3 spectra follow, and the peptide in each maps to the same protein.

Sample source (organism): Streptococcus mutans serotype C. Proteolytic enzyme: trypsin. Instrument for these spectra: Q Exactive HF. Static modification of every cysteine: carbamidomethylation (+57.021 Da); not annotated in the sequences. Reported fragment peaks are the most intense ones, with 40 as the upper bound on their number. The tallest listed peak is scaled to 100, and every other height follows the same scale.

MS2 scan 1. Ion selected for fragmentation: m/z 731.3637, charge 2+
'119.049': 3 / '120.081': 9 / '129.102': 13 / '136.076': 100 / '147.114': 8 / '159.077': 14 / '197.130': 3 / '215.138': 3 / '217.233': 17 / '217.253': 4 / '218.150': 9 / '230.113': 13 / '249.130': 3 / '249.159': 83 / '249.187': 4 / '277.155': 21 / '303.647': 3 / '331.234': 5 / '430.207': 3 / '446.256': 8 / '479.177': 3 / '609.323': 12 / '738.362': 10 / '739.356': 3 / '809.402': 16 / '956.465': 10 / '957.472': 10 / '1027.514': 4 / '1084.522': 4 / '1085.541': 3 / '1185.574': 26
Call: YITGAFAEYDLAK
Probability: 99%
Peak identities:
'119.049': 3 = ? / '120.081': 9 = Imm-F / '129.102': 13 = y1-H2O / '136.076': 100 = Imm-Y / '147.114': 8 = y1 / '159.077': 14 = internal-TG / '197.130': 3 = internal-IT-H2O / '215.138': 3 = internal-IT / '217.233': 17 = ? / '217.253': 4 = ? / '218.150': 9 = y2 / '230.113': 13 = internal-TGA / '249.130': 3 = ? / '249.159': 83 = a2 / '249.187': 4 = ? / '277.155': 21 = b2 / '303.647': 3 = ? / '331.234': 5 = y3 / '430.207': 3 = ? / '446.256': 8 = y4 / '479.177': 3 = internal-AEYD / '609.323': 12 = y5 / '738.362': 10 = y6 / '739.356': 3 = ? / '809.402': 16 = y7 / '956.465': 10 = y8 / '957.472': 10 = y8 iso1 / '1027.514': 4 = y9 / '1084.522': 4 = y10 / '1085.541': 3 = ? / '1185.574': 26 = y11

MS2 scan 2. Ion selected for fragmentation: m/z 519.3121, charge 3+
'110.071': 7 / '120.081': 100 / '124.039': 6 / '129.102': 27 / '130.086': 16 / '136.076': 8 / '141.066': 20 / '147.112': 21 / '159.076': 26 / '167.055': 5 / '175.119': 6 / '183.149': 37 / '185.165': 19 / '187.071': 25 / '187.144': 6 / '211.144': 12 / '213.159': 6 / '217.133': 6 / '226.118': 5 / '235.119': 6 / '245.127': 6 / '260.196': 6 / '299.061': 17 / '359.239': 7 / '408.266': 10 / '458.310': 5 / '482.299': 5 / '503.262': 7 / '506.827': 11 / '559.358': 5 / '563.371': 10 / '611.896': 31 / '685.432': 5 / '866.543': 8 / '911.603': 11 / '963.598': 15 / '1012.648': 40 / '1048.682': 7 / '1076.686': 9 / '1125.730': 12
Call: GEFPITTLRPIAIK
Probability: 99%
Peak identities:
'110.071': 7 = ? / '120.081': 100 = Imm-F / '124.039': 6 = ? / '129.102': 27 = y1-H2O / '130.086': 16 = y1-NH3 / '136.076': 8 = ? / '141.066': 20 = ? / '147.112': 21 = y1 / '159.076': 26 = a2 / '167.055': 5 = ? / '175.119': 6 = ? / '183.149': 37 = internal-PI-CO / '185.165': 19 = ? / '187.071': 25 = b2 / '187.144': 6 = ? / '211.144': 12 = internal-PI / '213.159': 6 = ? / '217.133': 6 = internal-FP-CO / '226.118': 5 = ? / '235.119': 6 = ? / '245.127': 6 = internal-FP / '260.196': 6 = y2 / '299.061': 17 = ? / '359.239': 7 = ? / '408.266': 10 = y11+++ / '458.310': 5 = ? / '482.299': 5 = ? / '503.262': 7 = ? / '506.827': 11 = y9++ / '559.358': 5 = ? / '563.371': 10 = y10++ / '611.896': 31 = y11++ / '685.432': 5 = y12++ / '866.543': 8 = ? / '911.603': 11 = y8 / '963.598': 15 = ? / '1012.648': 40 = y9 / '1048.682': 7 = ? / '1076.686': 9 = ? / '1125.730': 12 = y10

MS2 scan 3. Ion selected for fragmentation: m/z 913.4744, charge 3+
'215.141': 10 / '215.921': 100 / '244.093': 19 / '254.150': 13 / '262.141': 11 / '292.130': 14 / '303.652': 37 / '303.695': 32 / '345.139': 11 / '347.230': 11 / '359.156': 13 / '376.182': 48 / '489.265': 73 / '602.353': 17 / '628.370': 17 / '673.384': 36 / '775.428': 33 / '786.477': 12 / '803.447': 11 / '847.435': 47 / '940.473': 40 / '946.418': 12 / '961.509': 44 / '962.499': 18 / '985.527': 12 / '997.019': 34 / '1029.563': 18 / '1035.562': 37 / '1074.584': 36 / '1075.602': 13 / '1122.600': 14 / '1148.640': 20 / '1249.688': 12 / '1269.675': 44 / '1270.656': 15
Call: SAIKEVFWIYQDQTNELAILNDK
Probability: 99%
Peak identities:
'215.141': 10 = ? / '215.921': 100 = ? / '244.093': 19 = ? / '254.150': 13 = b3-H2O / '262.141': 11 = y2 / '292.130': 14 = ? / '303.652': 37 = ? / '303.695': 32 = ? / '345.139': 11 = internal-DQT / '347.230': 11 = ? / '359.156': 13 = y3-NH3 / '376.182': 48 = y3 / '489.265': 73 = y4 / '602.353': 17 = y5 / '628.370': 17 = b6 / '673.384': 36 = y6 / '775.428': 33 = b7 / '786.477': 12 = y7 / '803.447': 11 = ? / '847.435': 47 = ? / '940.473': 40 = ? / '946.418': 12 = ? / '961.509': 44 = b8 / '962.499': 18 = ? / '985.527': 12 = ? / '997.019': 34 = ? / '1029.563': 18 = y9 / '1035.562': 37 = ? / '1074.584': 36 = b9 / '1075.602': 13 = ? / '1122.600': 14 = ? / '1148.640': 20 = ? / '1249.688': 12 = ? / '1269.675': 44 = ? / '1270.656': 15 = ?

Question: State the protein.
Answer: Thymidylate synthase (thyA, Q8DUI4).

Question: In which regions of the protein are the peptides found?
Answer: YITGAFAEYDLAK (39-51), GEFPITTLRPIAIK (52-65), SAIKEVFWIYQDQTNELAILNDK (66-88).

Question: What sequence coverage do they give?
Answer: Of 279 residues, they cover 50 (18%).